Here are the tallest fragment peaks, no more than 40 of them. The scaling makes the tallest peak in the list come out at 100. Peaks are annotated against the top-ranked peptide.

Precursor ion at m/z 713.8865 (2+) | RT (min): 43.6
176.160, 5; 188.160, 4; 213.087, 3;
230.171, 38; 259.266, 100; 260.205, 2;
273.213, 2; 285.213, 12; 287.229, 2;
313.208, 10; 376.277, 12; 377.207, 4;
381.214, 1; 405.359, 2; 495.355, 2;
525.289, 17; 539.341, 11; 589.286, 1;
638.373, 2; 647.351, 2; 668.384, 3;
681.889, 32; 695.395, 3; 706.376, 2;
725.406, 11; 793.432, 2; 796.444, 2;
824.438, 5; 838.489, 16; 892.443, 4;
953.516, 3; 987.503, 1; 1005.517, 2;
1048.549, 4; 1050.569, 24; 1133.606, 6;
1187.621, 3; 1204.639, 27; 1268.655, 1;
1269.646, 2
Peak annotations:
m/z 230.171: intact tag
m/z 681.889: precursor-64^2
m/z 1050.569: y7
m/z 525.289: b3-64
m/z 838.489: y5
m/z 376.277: y1
m/z 725.406: y4
m/z 539.341: y2
m/z 824.438: b6-64
m/z 377.207: b1
m/z 953.516: y6
m/z 668.384: y3
m/z 695.395: b5-64
m/z 638.373: b4-64
m/z 589.286: b3
m/z 987.503: b7-64
First choice: [TMT6plex]-M[Oxidation]PDIGEYK[TMT6plex]
Confidence: 0.99
Calculated monoisotopic mass: 1425.7579 Da
Explained intensity: 48%
Cleavages seen: 7 of 7
Organism: Bacillus subtilis

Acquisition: Origin (species): Bacillus subtilis PY79. Digestion protease: trypsin. Acquisition instrument: Orbitrap Fusion.